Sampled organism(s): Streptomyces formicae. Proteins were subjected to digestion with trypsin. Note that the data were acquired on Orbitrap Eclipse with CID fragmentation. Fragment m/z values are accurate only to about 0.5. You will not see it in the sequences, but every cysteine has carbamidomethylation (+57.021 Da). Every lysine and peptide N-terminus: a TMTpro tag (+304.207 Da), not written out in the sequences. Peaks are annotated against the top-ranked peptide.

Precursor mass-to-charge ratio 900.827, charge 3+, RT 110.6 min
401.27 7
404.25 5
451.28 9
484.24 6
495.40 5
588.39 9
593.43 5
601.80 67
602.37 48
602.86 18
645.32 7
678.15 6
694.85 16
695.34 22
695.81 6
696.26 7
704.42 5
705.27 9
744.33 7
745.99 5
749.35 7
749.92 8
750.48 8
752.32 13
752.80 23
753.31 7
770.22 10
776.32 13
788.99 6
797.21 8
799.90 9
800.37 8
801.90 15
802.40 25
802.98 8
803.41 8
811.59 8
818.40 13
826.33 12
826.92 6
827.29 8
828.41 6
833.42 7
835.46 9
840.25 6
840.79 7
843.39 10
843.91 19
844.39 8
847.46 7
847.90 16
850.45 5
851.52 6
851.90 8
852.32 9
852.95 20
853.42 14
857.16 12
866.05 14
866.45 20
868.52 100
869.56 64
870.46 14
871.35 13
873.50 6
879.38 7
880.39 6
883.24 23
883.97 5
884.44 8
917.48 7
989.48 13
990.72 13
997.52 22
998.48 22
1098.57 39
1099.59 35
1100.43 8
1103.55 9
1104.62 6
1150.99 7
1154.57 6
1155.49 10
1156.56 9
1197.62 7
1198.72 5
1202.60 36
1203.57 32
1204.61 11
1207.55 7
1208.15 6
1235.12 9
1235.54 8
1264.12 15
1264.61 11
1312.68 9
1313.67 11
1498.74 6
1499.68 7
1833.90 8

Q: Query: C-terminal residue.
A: Arginine, written R.

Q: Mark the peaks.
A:
401.27	y3 +LIR
868.52	y7
997.52	y8 +E
1098.57	y9 +T
1197.62	y10 +V
1312.68	y11 +D
1498.74	y12 +W
749.92	y12++
799.90	y13++ +V
404.25	b1 +V
588.39	b3 +LA
645.32	b4 +G
776.32	b5 +M
989.48	b7 +NV
1103.55	b8 +N
1202.60	b9 +V
601.80	b9++
695.34	b10++ +W
752.80	b11++ +D
802.40	b12++ +V
852.95	b13++ +T
1264.12	b20++
850.45	y7-H2O
851.52	y7-NH3
847.46	y14-H2O++
873.50	b6-NH3
843.39	b13-H2O++
869.56	y7 iso1
1104.62	b8 iso1
1198.72	y10 iso1
1203.57	b9 iso1
1499.68	y12 iso1

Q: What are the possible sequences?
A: VLAGMNVNVWDVTEPIQELIR - 99%